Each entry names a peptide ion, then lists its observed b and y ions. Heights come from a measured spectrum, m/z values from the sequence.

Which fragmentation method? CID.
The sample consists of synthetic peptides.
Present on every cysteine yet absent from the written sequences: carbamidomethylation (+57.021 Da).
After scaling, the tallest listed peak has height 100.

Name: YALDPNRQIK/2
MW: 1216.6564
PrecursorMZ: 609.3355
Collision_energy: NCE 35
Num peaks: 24
235.108 20 b2
260.197 1 y2
329.703 1 y5(2+)
348.192 5 b3
378.230 28 y6(2+)
388.255 1 y3
415.711 1 b7(2+)
435.743 6 y7(2+)
463.219 30 b4
479.741 7 b8(2+)
492.285 16 y8(2+)
527.804 9 y9(2+)
536.283 5 b9(2+)
544.357 3 y4
560.271 2 b5
658.399 2 y5
674.314 1 b6
755.452 100 y6
830.416 3 b7
870.479 12 y7
958.474 10 b8
983.563 7 y8
1054.600 2 y9
1071.558 17 b9

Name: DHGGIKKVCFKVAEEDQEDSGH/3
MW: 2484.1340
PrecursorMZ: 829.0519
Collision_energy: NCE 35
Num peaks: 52
253.093 14 b2
300.130 15 y3
310.115 3 b3
367.136 5 b4
394.146 1 y7(2+)
415.157 9 y4
418.243 1 b8(2+)
480.220 12 b5
498.258 2 b9(2+)
544.200 6 y5
571.792 6 b10(2+)
608.242 6 y11(2+)
608.315 6 b6
635.840 34 b11(2+)
672.258 28 y6
672.289 28 y12(2+)
685.374 35 b12(2+)
720.893 17 b13(2+)
736.410 7 b7
785.414 62 b14(2+)
787.285 28 y7
835.478 2 b8
849.935 31 b15(2+)
875.373 7 y15(2+)
907.449 49 b16(2+)
916.328 31 y8
939.420 9 y16(2+)
971.478 12 b17(2+)
995.509 5 b9
1003.468 26 y17(2+)
1035.999 34 b18(2+)
1045.370 33 y9
1060.010 1 y18(2+)
1088.521 18 y19(2+)
1093.513 67 b19(2+)
1116.408 100 y10
1137.029 14 b20(2+)
1142.578 6 b10
1165.540 55 b21(2+)
1185.561 1 y21(2+)
1215.476 40 y11
1270.672 2 b11
1343.571 4 y12
1369.741 1 b12
1440.778 1 b13
1490.639 1 y13
1569.821 1 b14
1650.670 1 y14
1698.863 1 b15
1749.738 1 y15
1813.890 1 b16
1877.833 1 y16

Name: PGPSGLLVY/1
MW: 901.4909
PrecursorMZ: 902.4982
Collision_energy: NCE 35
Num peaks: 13
252.134 1 b3
281.150 1 y2
339.166 4 b4
394.234 2 y3
396.188 4 b5
507.318 3 y4
509.272 32 b6
564.339 1 y5
622.356 69 b7
651.371 1 y6
721.424 100 b8
748.424 10 y7
805.445 2 y8

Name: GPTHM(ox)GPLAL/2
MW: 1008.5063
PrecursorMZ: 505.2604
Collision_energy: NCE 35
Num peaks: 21
155.081 1 b2
203.139 9 y2
256.129 1 b3
270.615 1 b5(2+)
299.126 1 b6(2+)
316.223 1 y3
393.188 5 b4
404.195 10 b8(2+)
413.276 2 y4
428.223 1 y8(2+)
439.713 100 b9(2+)
470.297 2 y5
476.750 3 y9(2+)
540.224 4 b5
597.245 2 b6
617.333 3 y6
694.298 1 b7
754.392 2 y7
807.382 20 b8
855.439 1 y8
878.419 6 b9

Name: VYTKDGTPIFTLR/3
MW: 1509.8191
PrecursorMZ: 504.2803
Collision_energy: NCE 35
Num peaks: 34
144.605 1 y2(2+)
175.119 5 y1
195.129 1 y3(2+)
263.139 22 b2
268.663 16 y4(2+)
288.203 9 y2
304.158 2 b5(2+)
325.205 1 y5(2+)
332.669 2 b6(2+)
364.187 8 b3
373.732 100 y6(2+)
383.193 7 b7(2+)
389.251 25 y3
424.255 9 y7(2+)
431.719 32 b8(2+)
488.261 52 b9(2+)
492.282 61 b4
510.280 1 y9(2+)
536.319 91 y4
561.795 8 b10(2+)
574.327 7 y10(2+)
607.309 4 b5
612.319 5 b11(2+)
624.851 97 y11(2+)
649.403 13 y5
664.330 5 b6
668.861 3 b12(2+)
706.383 24 y12(2+)
746.456 15 y6
765.378 46 b7
862.430 3 b8
904.525 1 y8
975.515 4 b9
1019.552 1 y9

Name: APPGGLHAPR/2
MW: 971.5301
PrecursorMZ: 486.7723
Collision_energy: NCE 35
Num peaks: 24
169.097 12 b2
175.119 19 y1
266.150 2 b3
272.172 9 y2
297.180 3 y5(2+)
323.171 3 b4
325.690 1 y6(2+)
343.209 11 y3
351.190 2 b8(2+)
354.201 3 y7(2+)
380.193 7 b5
399.716 3 b9(2+)
402.727 70 y8(2+)
451.254 81 y9(2+)
480.268 16 y4
493.277 3 b6
593.352 3 y5
630.336 8 b7
650.373 2 y6
701.373 9 b8
707.395 6 y7
798.426 23 b9
804.448 100 y8
901.500 1 y9

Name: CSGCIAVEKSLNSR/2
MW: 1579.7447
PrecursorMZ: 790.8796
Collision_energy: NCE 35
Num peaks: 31
248.070 4 b2
262.151 6 y2
305.091 12 b3
376.194 9 y3
417.227 2 y7(2+)
465.122 15 b4
489.278 19 y4
502.280 3 y9(2+)
503.228 1 b9(2+)
546.744 4 b10(2+)
576.310 72 y5
578.206 10 b5
603.286 3 b11(2+)
649.243 16 b6
660.308 5 b12(2+)
704.405 58 y6
710.864 10 y13(2+)
748.312 27 b7
833.448 100 y7
877.354 15 b8
932.516 62 y8
1003.553 97 y9
1005.449 17 b9
1092.481 9 b10
1116.637 33 y10
1205.565 3 b11
1276.668 5 y11
1319.608 3 b12
1333.689 5 y12
1406.640 4 b13
1420.721 1 y13

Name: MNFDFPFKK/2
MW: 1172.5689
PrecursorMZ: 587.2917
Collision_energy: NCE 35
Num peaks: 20
246.091 43 b2
260.168 1 y4(2+)
275.208 5 y2
333.702 1 y5(2+)
391.216 1 y6(2+)
393.159 17 b3
422.276 5 y3
464.750 21 y7(2+)
508.186 50 b4
514.239 1 b8(2+)
519.329 48 y4
521.771 61 y8(2+)
655.254 13 b5
666.397 100 y5
752.307 2 b6
781.424 58 y6
899.376 4 b7
928.493 100 y7
1027.471 9 b8
1042.536 23 y8

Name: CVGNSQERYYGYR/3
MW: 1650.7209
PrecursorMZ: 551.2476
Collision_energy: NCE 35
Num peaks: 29
175.119 1 y1
198.106 1 y3(2+)
260.106 5 b2
279.637 1 y4(2+)
317.128 1 b3
338.182 1 y2
395.204 1 y3
431.171 1 b4
439.219 2 y6(2+)
466.206 1 b8(2+)
503.741 1 y7(2+)
518.203 1 b5
547.738 1 b9(2+)
558.267 1 y4
567.770 1 y8(2+)
611.286 6 y9(2+)
629.269 1 b10(2+)
646.261 1 b6
668.307 5 y10(2+)
696.818 100 y11(2+)
721.330 1 y5
739.312 1 b12(2+)
746.352 4 y12(2+)
775.304 1 b7
877.432 1 y6
931.405 1 b8
1006.474 1 y7
1094.468 1 b9
1221.565 1 y9

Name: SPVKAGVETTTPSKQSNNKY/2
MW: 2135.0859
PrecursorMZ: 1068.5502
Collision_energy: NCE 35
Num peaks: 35
412.255 4 b4
483.293 5 b5
538.262 2 y4
540.314 3 b6
625.294 7 y5
639.382 13 b7
749.363 2 y13(2+)
753.353 6 y6
756.407 1 b15(2+)
768.425 13 b8
799.923 1 b16(2+)
862.926 3 y16(2+)
869.473 13 b9
881.448 4 y7
913.966 13 b18(2+)
926.974 28 y17(2+)
968.480 14 y8
970.520 18 b10
976.508 8 y18(2+)
978.013 100 b19(2+)
1025.034 5 y19(2+)
1071.568 4 b11
1166.580 10 y10
1255.653 2 b13
1267.628 13 y11
1368.675 24 y12
1383.748 14 b14
1497.718 21 y13
1511.806 7 b15
1596.786 5 y14
1598.838 3 b16
1653.808 23 y15
1712.881 3 b17
1724.845 17 y16
1952.008 1 y18